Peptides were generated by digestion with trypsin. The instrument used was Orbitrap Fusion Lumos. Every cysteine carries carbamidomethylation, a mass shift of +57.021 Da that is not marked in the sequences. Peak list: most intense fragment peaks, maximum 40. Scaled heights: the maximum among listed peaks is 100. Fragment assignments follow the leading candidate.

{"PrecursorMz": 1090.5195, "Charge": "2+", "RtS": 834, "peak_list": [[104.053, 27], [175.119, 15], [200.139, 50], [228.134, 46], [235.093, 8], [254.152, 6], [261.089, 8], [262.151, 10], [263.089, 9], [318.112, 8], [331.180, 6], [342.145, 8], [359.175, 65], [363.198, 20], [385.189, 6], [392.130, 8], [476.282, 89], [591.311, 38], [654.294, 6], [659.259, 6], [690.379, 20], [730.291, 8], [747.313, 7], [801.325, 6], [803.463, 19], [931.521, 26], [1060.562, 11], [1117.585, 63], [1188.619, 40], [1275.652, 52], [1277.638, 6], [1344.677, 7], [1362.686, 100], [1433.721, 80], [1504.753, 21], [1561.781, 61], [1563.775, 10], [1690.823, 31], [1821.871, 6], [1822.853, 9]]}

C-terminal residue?
The residue is arginine (R).

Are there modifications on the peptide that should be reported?
No, none.

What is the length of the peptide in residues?
Its length is 21 residues.

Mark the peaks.
175.119 [y1], 262.151 [y2], 363.198 [y3], 476.282 [y4], 591.311 [y5], 690.379 [y6], 803.463 [y7], 931.521 [y8], 1060.562 [y9], 1117.585 [y10], 1188.619 [y11], 1275.652 [y12], 1362.686 [y13], 1433.721 [y14], 1504.753 [y15], 1561.781 [y16], 1690.823 [y17], 1821.871 [y18], 228.134 [b2], 359.175 [b3], 747.313 [b7], 1344.677 [y13-H2O], 342.145 [b3-NH3], 659.259 [b6-NH3], 730.291 [b7-NH3], 801.325 [b8-NH3], 200.139 [a2], 331.180 [a3], 235.093 [int(MM-CO)], 261.089 [int(ME)], 263.089 [int(MM)], 318.112 [int(MEG)], 392.130 [int(MME)], 104.053 [immonium M]

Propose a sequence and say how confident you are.
NLMMEGAASSAGEQLVDLTSR
Conf.: 0.99
Next best: nothing close

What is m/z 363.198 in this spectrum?
m/z 363.198 = y3; the last 3 residues (TSR), charge 1+.

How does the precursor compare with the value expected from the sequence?
The mass error is -0.2 ppm, as the calculated m/z is 1090.5197.

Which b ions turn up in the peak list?
b2, b3 and b7.